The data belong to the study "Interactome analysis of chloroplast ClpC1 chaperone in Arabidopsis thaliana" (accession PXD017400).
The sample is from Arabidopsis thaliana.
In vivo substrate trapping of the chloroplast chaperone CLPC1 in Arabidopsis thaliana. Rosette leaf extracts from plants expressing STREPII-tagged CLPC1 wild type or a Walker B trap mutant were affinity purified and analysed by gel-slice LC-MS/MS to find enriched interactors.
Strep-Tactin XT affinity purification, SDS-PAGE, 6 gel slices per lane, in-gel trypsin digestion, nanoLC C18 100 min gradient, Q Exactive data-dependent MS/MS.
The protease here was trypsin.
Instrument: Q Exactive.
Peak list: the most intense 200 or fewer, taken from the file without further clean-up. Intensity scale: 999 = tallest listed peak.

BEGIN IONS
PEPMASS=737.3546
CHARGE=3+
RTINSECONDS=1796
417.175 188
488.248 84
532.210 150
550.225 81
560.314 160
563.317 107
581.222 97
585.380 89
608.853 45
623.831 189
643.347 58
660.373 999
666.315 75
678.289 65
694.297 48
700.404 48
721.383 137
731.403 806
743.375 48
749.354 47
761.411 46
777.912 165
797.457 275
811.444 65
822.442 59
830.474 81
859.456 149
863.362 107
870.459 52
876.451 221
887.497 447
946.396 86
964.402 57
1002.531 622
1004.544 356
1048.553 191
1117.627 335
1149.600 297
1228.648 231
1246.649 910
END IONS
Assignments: [(563.317, "y5"), (660.373, "y6 +P"), (731.403, "y7 +A"), (830.474, "y8 +V"), (887.497, "y9 +G"), (1002.531, "y10 +N[+0.9840]"), (1149.600, "y11 +F"), (1246.649, "y12 +P"), (623.831, "y12++"), (550.225, "b5"), (678.289, "b6 +Q"), (863.362, "b8 +NA"), (964.402, "b9 +T"), (643.347, "y6-NH3"), (870.459, "y9-NH3"), (1228.648, "y12-H2O"), (532.210, "b5-H2O"), (946.396, "b9-H2O")]
Ranked matches:
  DM[+15.9949]STVQNATPFN[+0.9840]GVAPSTTVR: 99%
Molecular formula: C92H148N26O35S | Monoisotopic mass: 2209.0321 Da | Precursor mass error: +4.5 ppm | Measured neutral mass: 2209.042 Da